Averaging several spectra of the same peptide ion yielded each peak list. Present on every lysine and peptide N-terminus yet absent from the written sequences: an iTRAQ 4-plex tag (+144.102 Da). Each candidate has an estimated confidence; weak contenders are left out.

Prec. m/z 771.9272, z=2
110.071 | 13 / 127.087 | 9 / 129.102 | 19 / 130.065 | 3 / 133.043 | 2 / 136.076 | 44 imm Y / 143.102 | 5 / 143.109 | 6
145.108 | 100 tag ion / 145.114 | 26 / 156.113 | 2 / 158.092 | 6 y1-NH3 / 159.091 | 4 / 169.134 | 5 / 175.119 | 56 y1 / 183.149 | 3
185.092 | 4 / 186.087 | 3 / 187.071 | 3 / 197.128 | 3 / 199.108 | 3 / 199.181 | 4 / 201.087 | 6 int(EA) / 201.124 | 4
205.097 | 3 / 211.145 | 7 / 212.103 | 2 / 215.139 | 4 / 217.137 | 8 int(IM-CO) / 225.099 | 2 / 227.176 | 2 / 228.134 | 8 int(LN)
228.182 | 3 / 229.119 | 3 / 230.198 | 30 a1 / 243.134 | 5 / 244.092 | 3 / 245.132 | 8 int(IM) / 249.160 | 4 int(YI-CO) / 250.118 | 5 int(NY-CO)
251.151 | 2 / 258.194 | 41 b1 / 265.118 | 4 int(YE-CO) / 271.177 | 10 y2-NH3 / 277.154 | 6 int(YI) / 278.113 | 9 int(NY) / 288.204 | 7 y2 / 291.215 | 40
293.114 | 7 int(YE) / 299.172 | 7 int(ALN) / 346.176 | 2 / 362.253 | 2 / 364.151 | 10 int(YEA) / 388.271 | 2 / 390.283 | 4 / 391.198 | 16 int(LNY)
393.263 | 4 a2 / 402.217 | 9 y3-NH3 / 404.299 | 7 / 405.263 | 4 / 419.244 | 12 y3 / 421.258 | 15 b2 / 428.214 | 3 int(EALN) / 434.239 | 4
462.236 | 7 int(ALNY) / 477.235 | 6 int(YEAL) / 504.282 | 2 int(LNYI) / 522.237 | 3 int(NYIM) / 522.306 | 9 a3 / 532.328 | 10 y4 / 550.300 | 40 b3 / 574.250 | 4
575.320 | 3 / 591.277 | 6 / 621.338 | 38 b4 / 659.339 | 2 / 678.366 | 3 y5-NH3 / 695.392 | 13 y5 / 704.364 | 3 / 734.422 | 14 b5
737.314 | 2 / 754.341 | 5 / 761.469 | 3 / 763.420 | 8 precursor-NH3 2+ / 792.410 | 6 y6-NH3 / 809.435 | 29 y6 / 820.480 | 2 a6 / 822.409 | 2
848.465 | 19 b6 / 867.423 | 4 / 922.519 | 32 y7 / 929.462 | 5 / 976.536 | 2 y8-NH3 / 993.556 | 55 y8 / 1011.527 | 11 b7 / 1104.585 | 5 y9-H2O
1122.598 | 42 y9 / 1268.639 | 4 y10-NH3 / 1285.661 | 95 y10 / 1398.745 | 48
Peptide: IYEALNYIMIR
Chance of being right: 99%
Mods: only the fixed ones
Formula: C69[13C]3H115N16[15N]O18S
Residues the ladder does not order: none

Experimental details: In terms of species, the sample is from Plasmodium falciparum. MS/MS fragmentation: HCD.